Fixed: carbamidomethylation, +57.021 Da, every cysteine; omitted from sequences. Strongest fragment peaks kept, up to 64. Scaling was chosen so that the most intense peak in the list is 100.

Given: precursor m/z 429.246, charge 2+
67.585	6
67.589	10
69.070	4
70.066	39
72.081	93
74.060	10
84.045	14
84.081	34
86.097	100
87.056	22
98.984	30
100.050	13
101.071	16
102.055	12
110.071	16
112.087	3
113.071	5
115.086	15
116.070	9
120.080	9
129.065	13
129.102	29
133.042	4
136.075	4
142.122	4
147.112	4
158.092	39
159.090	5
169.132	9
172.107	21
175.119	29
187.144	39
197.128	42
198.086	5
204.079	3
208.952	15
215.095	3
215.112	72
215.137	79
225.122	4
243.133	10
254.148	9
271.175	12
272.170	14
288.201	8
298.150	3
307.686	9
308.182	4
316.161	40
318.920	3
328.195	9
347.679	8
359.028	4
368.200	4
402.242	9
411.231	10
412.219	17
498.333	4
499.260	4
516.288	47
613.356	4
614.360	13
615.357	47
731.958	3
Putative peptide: EIVNNIR [confident]
Modifications: none | Theoretical neutral mass: 856.4767 Da | Share of listed intensity explained: 45% | Backbone bonds with an ion: 5 of 6 | Measured neutral mass: 856.477 Da
What each peak is: 175.12 = y1 +R, 288.20 = y2 +I, 402.24 = y3 +N, 516.29 = y4 +N, 615.36 = y5 +V, 308.18 = y5 2+, 243.13 = b2 +EI, 158.09 = y1-NH3, 271.18 = y2-NH3, 499.26 = y4-NH3, 225.12 = b2-H2O, 102.06 = a1, 215.14 = a2, 72.08 = immonium V, 84.05 = immonium E-H2O, 86.10 = immonium L/I, 87.06 = immonium N, 112.09 = immonium R-NH3

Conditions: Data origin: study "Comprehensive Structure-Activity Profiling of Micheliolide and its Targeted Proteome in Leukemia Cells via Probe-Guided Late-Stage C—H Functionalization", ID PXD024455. Sample from Homo sapiens. Sample conditions: strain: M9-ENL1; material: cell lysate; extract: neutravidin pull-down with biotinylated micheliolide probe. Proteolytic enzyme: trypsin. Mass spectrometer: Q Exactive Plus. Fragmentation method: HCD.